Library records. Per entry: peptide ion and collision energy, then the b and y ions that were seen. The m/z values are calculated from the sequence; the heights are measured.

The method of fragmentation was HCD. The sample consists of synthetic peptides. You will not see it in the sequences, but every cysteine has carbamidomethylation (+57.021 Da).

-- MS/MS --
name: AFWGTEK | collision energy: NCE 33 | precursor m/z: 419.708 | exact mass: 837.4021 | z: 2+
ProductMz	int [%]	ion
147.1128	51	y1
219.1128	14	b2
276.1554	21	y2
310.6556	2	y5^2+
377.2031	22	y3
384.1898	2	y6^2+
434.2245	68	y4
620.3038	100	y5
767.3723	12	y6

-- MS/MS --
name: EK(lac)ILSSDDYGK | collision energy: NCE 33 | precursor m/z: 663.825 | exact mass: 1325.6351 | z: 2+
ProductMz	int [%]	ion
147.1128	21	y1
204.1343	16	y2
330.1660	58	b2
367.1976	45	y3
443.2500	20	b3
482.2245	16	y4
597.2515	9	y5
684.2835	27	y6
771.3156	96	y7
884.3996	100	y8
997.4836	64	y9

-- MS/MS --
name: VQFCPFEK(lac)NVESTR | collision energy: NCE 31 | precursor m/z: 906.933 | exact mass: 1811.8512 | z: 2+
ProductMz	int [%]	ion
175.1190	24	y1
228.1343	97	b2
363.1987	10	y3
375.2027	31	b3
453.2380	3	y7^2+
492.2412	18	y4
591.3097	2	y5
611.7817	3	b9^2+
639.8199	15	y10^2+
705.3526	11	y6
905.4687	25	y7
1034.5112	9	y8
1181.5797	10	y9
1278.6324	100	y10

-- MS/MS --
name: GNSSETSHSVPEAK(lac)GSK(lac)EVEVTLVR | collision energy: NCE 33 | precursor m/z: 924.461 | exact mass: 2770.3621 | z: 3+
ProductMz	int [%]	ion
175.1190	100	y1
488.3191	22	y4
587.3875	21	y5
716.4301	39	y6
815.4985	55	y7
887.3489	16	b9
944.5411	63	y8
986.4174	46	b10
1028.4769	13	b19^2+
1144.6572	21	y9
1213.6241	68	y21^2+
1231.6892	19	y10
1288.7107	78	y11

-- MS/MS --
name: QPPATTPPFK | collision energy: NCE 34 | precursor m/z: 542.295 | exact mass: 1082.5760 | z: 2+
ProductMz	int [%]	ion
147.1128	32	y1
226.1186	7	b2
294.1812	5	y2
391.2340	17	y3
429.7396	23	y8^2+
478.2660	5	y9^2+
488.2867	100	y4
589.3344	18	y5
690.3821	19	y6
761.4192	23	y7
858.4720	89	y8

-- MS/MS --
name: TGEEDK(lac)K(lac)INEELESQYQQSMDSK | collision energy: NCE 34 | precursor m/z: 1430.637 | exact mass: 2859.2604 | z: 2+
ProductMz	int [%]	ion
147.1128	20	y1
159.0764	12	b2
234.1448	87	y2
288.1190	21	b3
349.1718	34	y3
417.1616	18	b4
480.2122	29	y4
532.1885	32	b5
567.2443	100	y5
695.3029	64	y6
732.3046	51	b6
823.3615	40	y7
932.4207	49	b7
986.4247	83	y8
1045.5048	23	b8
1201.5154	41	y10
1330.5580	20	y11
1443.6421	26	y12
1815.7701	19	y15

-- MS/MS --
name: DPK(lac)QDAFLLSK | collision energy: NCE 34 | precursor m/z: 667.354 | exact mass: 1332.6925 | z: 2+
ProductMz	int [%]	ion
147.1128	52	y1
213.0870	20	b2
234.1448	100	y2
347.2289	41	y3
413.2031	82	b3
460.3130	33	y4
541.2617	15	b4
561.3137	5	y9^2+
607.3813	12	y5
609.8401	30	y10^2+
678.4185	22	y6
793.4454	46	y7
874.3941	12	b7
921.5040	47	y8
987.4782	10	b8
1121.6201	23	y9

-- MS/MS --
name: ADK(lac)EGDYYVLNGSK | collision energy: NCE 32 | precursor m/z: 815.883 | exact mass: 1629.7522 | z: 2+
ProductMz	int [%]	ion
147.1128	12	y1
187.0713	9	b2
234.1448	7	y2
291.1663	20	y3
387.1874	100	b3
405.2092	29	y4
516.2300	23	b4
518.2933	54	y5
558.2720	1	y10^2+
573.2515	1	b5
617.3617	27	y6
688.2784	2	b6
699.3146	2	b12^2+
722.8514	1	y12^2+
780.3648	3	y13^2+
780.4250	31	y7
943.4883	22	y8
1058.5153	17	y9
1115.5367	87	y10
1244.5793	38	y11
1444.6954	1	y12

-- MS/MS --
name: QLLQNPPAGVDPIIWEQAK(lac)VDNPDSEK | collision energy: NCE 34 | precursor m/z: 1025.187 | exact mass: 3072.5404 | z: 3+
ProductMz	int [%]	ion
147.1128	43	y1
242.1499	15	b2
355.2340	26	b3
363.1874	35	y3
478.2144	13	y4
575.2672	100	y5
597.3355	37	b5
689.3101	65	y6
804.3370	86	y7
862.4781	17	b8
903.4054	58	y8
1103.5215	63	y9
1133.5950	52	b11
1174.5586	80	y10
1302.6172	26	y11
1343.7318	25	b13
1431.6598	23	y12
1617.7391	36	y13

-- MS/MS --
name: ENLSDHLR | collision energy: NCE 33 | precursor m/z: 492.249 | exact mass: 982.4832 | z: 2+
ProductMz	int [%]	ion
175.1190	60	y1
244.0928	38	b2
270.6481	5	y4^2+
288.2030	20	y2
314.1641	13	y5^2+
357.1768	3	b3
370.7061	15	y6^2+
425.2619	76	y3
427.7276	6	y7^2+
540.2889	35	y4
627.3209	100	y5
740.4050	43	y6
809.3788	2	b7
854.4479	5	y7

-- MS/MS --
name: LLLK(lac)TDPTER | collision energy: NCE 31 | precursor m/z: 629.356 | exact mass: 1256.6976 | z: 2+
ProductMz	int [%]	ion
175.1190	14	y1
227.1754	67	b2
304.1616	2	y2
340.2595	5	b3
405.2092	2	y3
459.7300	11	y7^2+
502.2620	100	y4
516.2720	16	y8^2+
540.3755	3	b4
572.8140	4	y9^2+
617.2889	19	y5
641.4232	1	b5
718.3366	70	y6
756.4502	1	b6
918.4527	46	y7
1031.5367	44	y8
1144.6208	2	y9

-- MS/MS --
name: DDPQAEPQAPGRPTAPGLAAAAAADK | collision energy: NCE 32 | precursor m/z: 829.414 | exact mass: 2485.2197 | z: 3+
ProductMz	int [%]	ion
147.1128	17	y1
231.0612	1	b2
262.1397	7	y2
328.1139	1	b3
333.1768	5	y3
404.2140	9	y4
456.1725	3	b4
475.2511	6	y5
478.2640	2	y11^2+
527.2096	18	b5
546.2882	6	y6
564.3064	1	y13^2+
617.3253	5	y7
656.2522	15	b6
688.3624	12	y8
767.9205	12	y17^2+
801.4465	9	y9
803.4390	9	y18^2+
814.8868	1	b16^2+
843.3975	1	b17^2+
858.4680	1	y10
867.4683	3	y19^2+
915.9947	100	y20^2+
935.4581	3	b19^2+
955.5208	1	y11
980.5160	18	y21^2+
1006.4952	2	b21^2+
1016.0345	28	y22^2+
1077.5323	7	b23^2+
1080.0638	2	y23^2+
1128.5902	1	y24^2+
1224.6583	6	y14
1437.7809	1	y16
1534.8336	1	y17

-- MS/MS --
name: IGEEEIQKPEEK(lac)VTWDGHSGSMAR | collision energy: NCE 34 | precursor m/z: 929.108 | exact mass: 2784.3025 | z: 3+
ProductMz	int [%]	ion
171.1128	15	b2
175.1190	29	y1
300.1554	20	b3
373.1741	14	y7^2+
401.6849	10	y8^2+
429.1980	13	b4
459.1983	14	y9^2+
464.2286	5	y4
521.2501	26	y5
552.2380	18	y10^2+
558.2406	42	b5
602.7618	14	y11^2+
608.2820	47	y6
652.2960	5	y12^2+
671.3246	7	b6
741.8698	6	b12^2+
745.3410	19	y7
752.3541	5	y13^2+
799.3832	14	b7
802.3624	86	y8
917.3894	64	y9
927.4782	11	b8
929.9230	62	y16^2+
993.9705	30	y17^2+
1103.4688	48	y10
1114.5419	4	y19^2+
1153.5735	5	b10
1179.0631	5	y20^2+
1204.5164	100	y11
1282.6161	7	b11
1303.5848	32	y12
1336.6165	9	y23^2+
1503.7009	10	y13
1581.8007	5	b13
1858.8389	18	y16

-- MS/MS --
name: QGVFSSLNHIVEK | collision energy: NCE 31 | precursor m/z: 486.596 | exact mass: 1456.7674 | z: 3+
ProductMz	int [%]	ion
147.1128	77	y1
186.0873	13	b2
276.1554	38	y2
285.1557	13	b3
313.1870	16	y5^2+
370.2085	12	y6^2+
375.2238	32	y3
426.7505	9	y7^2+
470.2665	48	y8^2+
488.3079	36	y4
513.7825	100	y9^2+
519.2562	15	b5
587.3168	26	y10^2+
625.3668	26	y5
636.8510	1	y11^2+
656.3383	5	b12^2+
665.3617	11	y12^2+
719.3723	1	b7
739.4097	36	y6
852.4938	8	y7
939.5258	14	y8
1026.5579	14	y9
1173.6262	5	y10